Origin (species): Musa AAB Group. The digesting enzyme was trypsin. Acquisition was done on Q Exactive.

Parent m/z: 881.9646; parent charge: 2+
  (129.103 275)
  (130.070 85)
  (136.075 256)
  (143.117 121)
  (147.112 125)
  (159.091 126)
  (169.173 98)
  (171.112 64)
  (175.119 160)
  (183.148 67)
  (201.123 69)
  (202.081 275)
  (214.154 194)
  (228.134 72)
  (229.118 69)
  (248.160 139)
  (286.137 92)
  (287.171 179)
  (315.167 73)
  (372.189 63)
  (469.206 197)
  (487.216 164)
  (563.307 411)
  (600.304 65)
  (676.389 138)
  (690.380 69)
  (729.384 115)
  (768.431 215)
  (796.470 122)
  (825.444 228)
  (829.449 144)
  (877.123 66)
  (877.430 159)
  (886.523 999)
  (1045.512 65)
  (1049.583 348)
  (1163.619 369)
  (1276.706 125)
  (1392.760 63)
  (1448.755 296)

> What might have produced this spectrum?
SGGLGDLNYPLISDITK [near certain, 99%]

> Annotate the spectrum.
129.103	y1-H2O
136.075	Imm-Y
143.117	internal-GL-CO
147.112	y1
171.112	internal-GL
201.123	internal-IS
202.081	b3
228.134	internal-LN
229.118	internal-DL
248.160	y2
286.137	internal-LGD
287.171	a4
315.167	b4
372.189	b5
469.206	b6-H2O
487.216	b6
563.307	y5
600.304	b7
676.389	y6
829.449	y16-H2O 2+
886.523	y8
1049.583	y9
1163.619	y10
1276.706	y11
1448.755	y13

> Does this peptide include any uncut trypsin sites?
There are none.

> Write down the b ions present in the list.
b3, b4, b5, b6 and b7.

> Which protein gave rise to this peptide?
2-Cys peroxiredoxin BAS1, chloroplastic (GSMUA_165490.1, A0A804JI18, Musa acuminata), residues 161 to 177 (other genes whose proteins hold it: 1).